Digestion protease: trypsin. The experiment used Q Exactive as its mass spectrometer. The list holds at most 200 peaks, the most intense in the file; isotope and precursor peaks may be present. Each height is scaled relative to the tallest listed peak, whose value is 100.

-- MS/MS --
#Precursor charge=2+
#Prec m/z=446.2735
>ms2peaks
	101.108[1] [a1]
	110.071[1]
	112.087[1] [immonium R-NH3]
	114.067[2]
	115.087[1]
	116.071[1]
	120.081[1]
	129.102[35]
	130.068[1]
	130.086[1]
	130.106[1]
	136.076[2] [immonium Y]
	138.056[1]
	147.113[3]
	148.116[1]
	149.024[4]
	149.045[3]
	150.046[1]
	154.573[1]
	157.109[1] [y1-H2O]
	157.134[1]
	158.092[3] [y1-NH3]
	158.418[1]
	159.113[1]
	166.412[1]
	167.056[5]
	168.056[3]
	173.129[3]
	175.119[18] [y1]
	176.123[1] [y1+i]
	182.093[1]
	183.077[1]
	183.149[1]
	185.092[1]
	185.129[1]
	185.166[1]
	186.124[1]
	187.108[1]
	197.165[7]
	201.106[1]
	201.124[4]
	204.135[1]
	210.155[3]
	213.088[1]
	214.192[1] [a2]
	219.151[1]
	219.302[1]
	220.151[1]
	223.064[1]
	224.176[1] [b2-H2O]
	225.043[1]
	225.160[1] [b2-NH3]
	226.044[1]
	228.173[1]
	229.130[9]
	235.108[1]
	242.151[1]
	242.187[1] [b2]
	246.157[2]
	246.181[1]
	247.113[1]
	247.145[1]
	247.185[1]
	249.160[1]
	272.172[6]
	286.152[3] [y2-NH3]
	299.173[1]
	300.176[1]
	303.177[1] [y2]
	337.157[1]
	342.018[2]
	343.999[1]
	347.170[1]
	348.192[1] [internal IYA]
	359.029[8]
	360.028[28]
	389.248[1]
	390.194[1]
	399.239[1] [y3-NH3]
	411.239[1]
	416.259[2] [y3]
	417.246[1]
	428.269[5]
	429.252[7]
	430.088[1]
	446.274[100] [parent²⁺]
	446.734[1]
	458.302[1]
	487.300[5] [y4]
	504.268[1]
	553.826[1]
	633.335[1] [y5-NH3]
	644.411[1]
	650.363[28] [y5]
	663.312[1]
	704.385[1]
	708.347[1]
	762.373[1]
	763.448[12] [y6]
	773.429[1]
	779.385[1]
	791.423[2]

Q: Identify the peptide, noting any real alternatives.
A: KIYAIQR (99%)